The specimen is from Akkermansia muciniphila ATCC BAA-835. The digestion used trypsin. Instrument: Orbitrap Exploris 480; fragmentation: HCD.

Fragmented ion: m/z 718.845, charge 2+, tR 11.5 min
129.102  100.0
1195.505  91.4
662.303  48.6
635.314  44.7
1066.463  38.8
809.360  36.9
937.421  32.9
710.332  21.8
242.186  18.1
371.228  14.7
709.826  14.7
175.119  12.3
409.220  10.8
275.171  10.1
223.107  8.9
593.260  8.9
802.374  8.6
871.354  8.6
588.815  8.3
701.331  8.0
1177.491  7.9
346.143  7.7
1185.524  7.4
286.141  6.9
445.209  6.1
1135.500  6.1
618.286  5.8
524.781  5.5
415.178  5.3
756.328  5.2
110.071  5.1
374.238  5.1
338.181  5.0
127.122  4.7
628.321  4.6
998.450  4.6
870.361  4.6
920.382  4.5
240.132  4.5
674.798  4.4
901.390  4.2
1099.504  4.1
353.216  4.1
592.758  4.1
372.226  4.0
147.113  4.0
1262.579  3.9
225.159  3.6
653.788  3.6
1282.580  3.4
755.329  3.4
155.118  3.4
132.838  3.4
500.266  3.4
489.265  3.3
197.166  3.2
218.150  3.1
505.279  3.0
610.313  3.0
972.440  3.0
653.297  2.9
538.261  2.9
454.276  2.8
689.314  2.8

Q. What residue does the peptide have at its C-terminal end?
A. Arginine, symbol R.

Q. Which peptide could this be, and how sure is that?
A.
1) LKEEQC[Propionamide]PEAYR (90%)

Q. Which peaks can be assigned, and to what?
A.
ion	m/z
y1 +R	175.119
y2 +Y	338.181
y3 +A	409.220
y4 +E	538.261
y5 +P	635.314
y6 +C[Propionamide]	809.360
y7 +Q	937.421
y8 +E	1066.463
y9 +E	1195.505
y10^2+ +K	662.303
b2 +LK	242.186
b3 +E	371.228
b4 +E	500.266
b5 +Q	628.321
b6 +C[Propionamide]	802.374
b9 +PEA	1099.504
b10 +Y	1262.579
y5-NH3	618.286
y7-NH3	920.382
y9-H2O	1177.491
y10-H2O^2+	653.297
y10-NH3^2+	653.788
b2-NH3	225.159
b3-H2O	353.216
b5-H2O	610.313
p-NH3^2+	710.332

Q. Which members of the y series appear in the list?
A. y1, y2, y3, y4, y5, y6, y7, y8, y9 and y10.

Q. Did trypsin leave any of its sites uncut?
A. It contains 1, located after K2.

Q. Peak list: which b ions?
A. b2, b3, b4, b5, b6, b9 and b10.